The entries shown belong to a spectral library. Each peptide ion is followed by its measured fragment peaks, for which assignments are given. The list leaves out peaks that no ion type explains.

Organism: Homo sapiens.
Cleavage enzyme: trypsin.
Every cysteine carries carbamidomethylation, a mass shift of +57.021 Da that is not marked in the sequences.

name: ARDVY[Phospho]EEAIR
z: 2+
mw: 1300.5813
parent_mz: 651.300
mz_array: [359.243,488.284,498.694,602.305,617.316,642.287,685.265,814.310,860.352,915.359,943.356,959.426,1014.388,1127.486]
intensity_array: [347,777,541,434,254,541,1000,266,353,549,503,543,373,486]
ann: ["y3","y4","b8-H2O 2+","p-H3PO4 2+","y5","p-H2O 2+","b5","b6","y6","a7","b7","y7","b8","b9"]
P(correct): 0.99

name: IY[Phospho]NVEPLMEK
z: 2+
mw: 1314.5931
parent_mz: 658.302
mz_array: [329.124,471.163,542.237,552.228,570.225,617.337,699.266,746.367,959.487,1202.512]
intensity_array: [173,402,172,211,375,1000,350,438,213,274]
ann: ["a2","b3","a4","b4-H2O","b4","y5","b5","y6","y8","y9"]
P(correct): 0.99

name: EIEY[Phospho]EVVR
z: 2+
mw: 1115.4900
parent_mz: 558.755
mz_array: [257.161,373.255,428.679,502.301,597.200,726.240,745.322,843.310,856.358,874.372,987.466]
intensity_array: [150,117,656,138,153,163,163,90,254,1000,144]
ann: ["y2-NH3","y3","y6-H2O 2+","y4","b4-H2O","b5-H2O","y5","b6","y6-H2O","y6","y7"]
P(correct): 0.99